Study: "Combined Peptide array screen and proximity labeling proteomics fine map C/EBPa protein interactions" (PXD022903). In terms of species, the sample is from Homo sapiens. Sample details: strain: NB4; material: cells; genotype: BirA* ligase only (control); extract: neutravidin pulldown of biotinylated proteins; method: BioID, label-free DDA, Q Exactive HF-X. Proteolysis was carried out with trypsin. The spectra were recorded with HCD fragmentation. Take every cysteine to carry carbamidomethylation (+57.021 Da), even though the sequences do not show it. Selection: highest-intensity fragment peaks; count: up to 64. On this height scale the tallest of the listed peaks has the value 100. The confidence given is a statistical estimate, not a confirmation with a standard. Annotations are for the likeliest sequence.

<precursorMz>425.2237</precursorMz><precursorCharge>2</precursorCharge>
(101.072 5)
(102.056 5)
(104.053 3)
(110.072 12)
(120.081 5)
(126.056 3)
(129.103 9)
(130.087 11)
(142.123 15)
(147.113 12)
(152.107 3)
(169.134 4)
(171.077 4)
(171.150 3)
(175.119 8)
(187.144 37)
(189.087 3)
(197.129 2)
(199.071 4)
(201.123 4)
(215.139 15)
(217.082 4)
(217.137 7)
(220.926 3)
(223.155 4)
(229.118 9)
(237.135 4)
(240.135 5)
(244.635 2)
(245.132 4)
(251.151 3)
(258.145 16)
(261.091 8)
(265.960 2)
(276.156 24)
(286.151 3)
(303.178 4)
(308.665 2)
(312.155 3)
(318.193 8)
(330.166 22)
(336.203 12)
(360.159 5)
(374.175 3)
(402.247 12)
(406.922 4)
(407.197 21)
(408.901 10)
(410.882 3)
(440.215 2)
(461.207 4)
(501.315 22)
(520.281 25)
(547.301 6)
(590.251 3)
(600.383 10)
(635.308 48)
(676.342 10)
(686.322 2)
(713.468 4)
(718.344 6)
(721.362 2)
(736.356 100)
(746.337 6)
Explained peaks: 736.356 y6; 635.308 y5; 187.144 a2; 520.281 y4; 276.156 y2; 330.166 b3; 407.197 y3; 258.145 y2-H2O; 215.139 b2; 147.113 y1; 130.087 y1-NH3; 229.118 int(DL); 129.103 y1-H2O; 261.091 int(ME); 217.137 int(LM-CO); 718.344 y6-H2O; 102.056 E immonium; 360.159 int(DLM); 245.132 int(LM); 217.082 int(TD); 201.123 int(DL-CO); 199.071 int(TD-H2O); 461.207 int(TDLM); 312.155 b3-H2O; 189.087 int(TD-CO); 104.053 M immonium; 374.175 int(LME); 197.129 b2-H2O
Peptide call: ITDLMEK [0.99]
Modified residues: none
Chemical formula: C36H64N8O13S
Error: +1.8 ppm
Share of listed intensity explained: 66%
Bond coverage: 6 of 6
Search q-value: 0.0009
Taxon: Homo sapiens
Stretches of unproven order: none